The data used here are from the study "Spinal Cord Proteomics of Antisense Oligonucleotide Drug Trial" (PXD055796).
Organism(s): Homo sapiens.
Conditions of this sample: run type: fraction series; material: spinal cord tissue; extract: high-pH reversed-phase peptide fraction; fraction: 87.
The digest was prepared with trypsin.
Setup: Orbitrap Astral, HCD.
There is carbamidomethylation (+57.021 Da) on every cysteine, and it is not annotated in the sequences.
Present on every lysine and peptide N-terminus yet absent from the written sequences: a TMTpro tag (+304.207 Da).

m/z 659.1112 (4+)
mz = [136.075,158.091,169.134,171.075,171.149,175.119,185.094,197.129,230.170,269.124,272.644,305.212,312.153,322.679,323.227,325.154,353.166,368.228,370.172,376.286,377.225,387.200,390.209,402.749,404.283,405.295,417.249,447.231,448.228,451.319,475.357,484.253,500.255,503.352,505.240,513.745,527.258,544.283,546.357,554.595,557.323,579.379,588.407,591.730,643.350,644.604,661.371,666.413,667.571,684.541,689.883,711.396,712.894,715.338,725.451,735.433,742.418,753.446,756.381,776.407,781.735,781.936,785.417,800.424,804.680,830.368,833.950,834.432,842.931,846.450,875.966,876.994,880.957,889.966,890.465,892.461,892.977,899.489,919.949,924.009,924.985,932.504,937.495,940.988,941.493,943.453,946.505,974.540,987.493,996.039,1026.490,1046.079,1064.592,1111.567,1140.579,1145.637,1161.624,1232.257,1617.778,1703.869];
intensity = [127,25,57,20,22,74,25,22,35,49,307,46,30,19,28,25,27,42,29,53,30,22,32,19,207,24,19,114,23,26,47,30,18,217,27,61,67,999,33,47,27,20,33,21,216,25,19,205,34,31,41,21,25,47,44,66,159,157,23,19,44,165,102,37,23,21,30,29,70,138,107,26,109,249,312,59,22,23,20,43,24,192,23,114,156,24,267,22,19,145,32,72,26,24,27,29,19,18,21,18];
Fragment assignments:
| m/z | ion |
|---|---|
| 175.119 | y1 |
| 390.209 | y3 |
| 447.231 | y4 |
| 544.283 | y5 |
| 272.644 | y5^2+ |
| 643.350 | y6 |
| 742.418 | y7 |
| 785.417 | y15^2+ |
| 842.931 | y16^2+ |
| 892.461 | y17^2+ |
| 940.988 | y18^2+ |
| 404.283 | b1 |
| 503.352 | b2 |
| 666.413 | b3 |
| 753.446 | b4 |
| 1064.592 | b7 |
| 689.883 | b10^2+ |
| 781.936 | b12^2+ |
| 846.450 | b13^2+ |
| 889.966 | b14^2+ |
| 946.505 | b15^2+ |
| 996.039 | b16^2+ |
| 158.091 | y1-NH3 |
| 527.258 | y5-NH3 |
| 776.407 | y15-H2O^2+ |
| 735.433 | b4-H2O |
| 880.957 | b14-H2O^2+ |
| 937.495 | b15-H2O^2+ |
| 376.286 | a1 |
| 475.357 | a2 |
| 725.451 | a4 |
| 169.134 | internal PV-CO |
| 197.129 | internal PV |
| 269.124 | internal PGN |
| 312.153 | internal PVD |
| 370.172 | internal PGNT |
| 136.075 | Y immonium |
| 305.212 | tag ion |
| 890.465 | b14^2+ 13C |
| 941.493 | y18^2+ 13C |
Proposed peptide: VVYSPVDGTRPSESIVVPGNTR
Chance of being right: 99%
Elemental formula: C109[13C]7H190N30[15N]2O37 | Theoretical neutral mass: 2632.4145 Da | Share of listed intensity explained: 74% | Bonds covered: 17 of 21 | Protein: Collagen alpha-1(XII) chain (COL12A1, Q99715) | Location: 1966-1987 | Observed mass: 2632.416 Da